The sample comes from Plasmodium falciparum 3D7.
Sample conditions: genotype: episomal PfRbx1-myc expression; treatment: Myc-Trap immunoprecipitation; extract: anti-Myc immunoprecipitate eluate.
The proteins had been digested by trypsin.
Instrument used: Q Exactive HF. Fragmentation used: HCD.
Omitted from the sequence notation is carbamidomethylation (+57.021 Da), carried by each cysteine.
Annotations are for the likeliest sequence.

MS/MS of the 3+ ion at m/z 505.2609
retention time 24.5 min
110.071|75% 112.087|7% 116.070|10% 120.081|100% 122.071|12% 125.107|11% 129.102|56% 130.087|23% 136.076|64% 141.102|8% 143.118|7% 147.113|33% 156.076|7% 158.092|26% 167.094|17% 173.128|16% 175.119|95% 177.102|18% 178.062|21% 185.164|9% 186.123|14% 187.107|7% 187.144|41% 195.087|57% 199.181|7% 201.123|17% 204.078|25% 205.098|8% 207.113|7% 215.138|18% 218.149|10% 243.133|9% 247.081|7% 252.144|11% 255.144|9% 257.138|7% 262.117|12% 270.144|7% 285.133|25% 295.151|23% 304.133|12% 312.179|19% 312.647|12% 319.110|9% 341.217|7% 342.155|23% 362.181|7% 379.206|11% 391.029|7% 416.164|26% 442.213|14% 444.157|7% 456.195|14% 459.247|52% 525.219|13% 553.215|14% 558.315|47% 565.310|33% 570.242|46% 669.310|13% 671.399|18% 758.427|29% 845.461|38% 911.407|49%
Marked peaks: [(110.071, "imm H"), (112.087, "imm R-NH3"), (120.081, "imm F"), (158.092, "y1-NH3"), (167.094, "a2"), (173.128, "internal SL-CO"), (175.119, "y1"), (187.107, "internal VS"), (195.087, "b2"), (201.123, "internal SL"), (257.138, "internal HF-CO"), (262.117, "internal FN"), (285.133, "internal HF"), (295.151, "y2-NH3"), (312.179, "y2"), (342.155, "b3"), (456.195, "b4"), (459.247, "y3"), (553.215, "b5-NH3"), (558.315, "y4"), (570.242, "b5"), (669.310, "b6"), (671.399, "y5"), (758.427, "y6"), (845.461, "y7")]
Proposed sequence: GHFNNVSSLVFHR
Match confidence: secure, 99%
Intensity explained: 55%
Bonds covered: 11 of 12
Protein: Coatomer alpha subunit, putative (PF3D7_0606700, C6KSR5)
Residues: 312-324
Protein's organism: Plasmodium falciparum